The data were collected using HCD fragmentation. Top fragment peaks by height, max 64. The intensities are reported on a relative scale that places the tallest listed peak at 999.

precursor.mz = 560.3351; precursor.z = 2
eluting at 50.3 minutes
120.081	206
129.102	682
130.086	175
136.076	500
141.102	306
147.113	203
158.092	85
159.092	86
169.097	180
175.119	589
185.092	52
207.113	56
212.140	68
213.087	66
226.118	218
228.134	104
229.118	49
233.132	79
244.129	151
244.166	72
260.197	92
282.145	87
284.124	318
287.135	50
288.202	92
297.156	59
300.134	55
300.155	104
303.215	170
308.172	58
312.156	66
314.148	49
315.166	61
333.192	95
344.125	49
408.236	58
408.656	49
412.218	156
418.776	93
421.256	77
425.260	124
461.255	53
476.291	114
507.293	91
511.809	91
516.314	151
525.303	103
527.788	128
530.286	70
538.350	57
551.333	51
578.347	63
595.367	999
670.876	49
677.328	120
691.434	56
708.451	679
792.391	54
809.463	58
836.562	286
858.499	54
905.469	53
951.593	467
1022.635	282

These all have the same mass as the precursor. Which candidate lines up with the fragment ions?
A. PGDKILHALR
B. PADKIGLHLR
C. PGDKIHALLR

B

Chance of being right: 99%
Explained peaks: y5 = 595.367, y6 = 708.451, y1 = 175.119, b3 = 284.124, a2 = 141.102, b2 = 169.097, b4 = 412.218, int(DK) = 244.129, y3 = 425.260, y8(2+) = 476.291, b5 = 525.303, y7(2+) = 418.776, y2 = 288.202, y9(2+) = 511.809, b5-18 = 507.293, y1-17 = 158.092, int(IGLH) = 421.256, int(ADK) = 315.166, int(GLH) = 308.172, y3-17 = 408.236, y4 = 538.350, prec-18(2+) = 551.333